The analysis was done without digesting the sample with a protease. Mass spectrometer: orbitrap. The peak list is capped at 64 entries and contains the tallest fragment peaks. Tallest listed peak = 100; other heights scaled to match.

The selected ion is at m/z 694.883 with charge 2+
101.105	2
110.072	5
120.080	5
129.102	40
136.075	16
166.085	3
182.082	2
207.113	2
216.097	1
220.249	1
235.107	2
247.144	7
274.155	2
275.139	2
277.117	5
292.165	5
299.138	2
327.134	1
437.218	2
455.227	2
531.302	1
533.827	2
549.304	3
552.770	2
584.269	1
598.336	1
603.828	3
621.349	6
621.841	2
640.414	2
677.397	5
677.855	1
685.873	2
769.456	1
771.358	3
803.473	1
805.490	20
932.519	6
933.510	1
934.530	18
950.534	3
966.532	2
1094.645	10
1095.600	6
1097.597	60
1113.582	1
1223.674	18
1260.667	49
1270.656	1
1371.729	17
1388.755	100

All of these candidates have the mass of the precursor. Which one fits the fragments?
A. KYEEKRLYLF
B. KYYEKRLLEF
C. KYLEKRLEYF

B
Per candidate, the matched b and y ions number 6 for A, 11 for B and 6 for C.

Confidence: firm, 99%
Assigned peaks:
1388.755  precursor
1097.597  y8
1260.667  y9
805.490  y6
934.530  y7
1223.674  b9
136.075  imm. Y
120.080  imm. F
277.117  y2-H2O
677.397  y5
292.165  b2
549.304  y8^2
603.828  b9-NH3^2
166.085  y1
299.138  internal YY-CO
437.218  b3-H2O
275.139  b2-NH3
685.873  precursor-H2O^2
274.155  b2-H2O
101.105  a1
455.227  b3
584.269  b4
327.134  internal YY